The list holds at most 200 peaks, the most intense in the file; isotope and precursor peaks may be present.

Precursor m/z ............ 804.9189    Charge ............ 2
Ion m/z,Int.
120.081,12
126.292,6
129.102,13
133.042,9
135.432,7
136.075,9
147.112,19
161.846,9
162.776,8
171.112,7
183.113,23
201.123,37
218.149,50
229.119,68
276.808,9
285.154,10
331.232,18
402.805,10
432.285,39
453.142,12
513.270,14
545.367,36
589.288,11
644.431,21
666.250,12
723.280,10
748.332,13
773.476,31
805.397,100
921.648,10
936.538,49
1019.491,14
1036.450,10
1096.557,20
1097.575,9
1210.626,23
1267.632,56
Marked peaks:
- 129.10: y1-H2O
- 133.04: imm C(cam)
- 136.08: imm Y
- 147.11: y1
- 171.11: internal LG
- 201.12: a2
- 218.15: y2
- 229.12: b2
- 285.15: internal LGN
- 331.23: y3
- 432.29: y4
- 453.14: internal C[Carbamidomethyl]YE
- 513.27: b5
- 545.37: y5
- 644.43: y6
- 773.48: y7
- 936.54: y8
- 1096.56: y9
- 1210.63: y10
- 1267.63: y11
Top hit: LDLGNC[Carbamidomethyl]YEVLTLAK
P(correct): 99%
Chemical formula: C71H117N17O23S; Theoretical neutral mass: 1607.8229 Da; Intensity explained: 67%; Bonds covered: 12 of 13; Neutral mass: 1607.823 Da; Order not shown by the fragments: L1-D2

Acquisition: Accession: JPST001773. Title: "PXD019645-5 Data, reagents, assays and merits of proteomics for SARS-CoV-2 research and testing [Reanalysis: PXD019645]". Protein cleavage by trypsin. MS instrument: Orbitrap Fusion Lumos.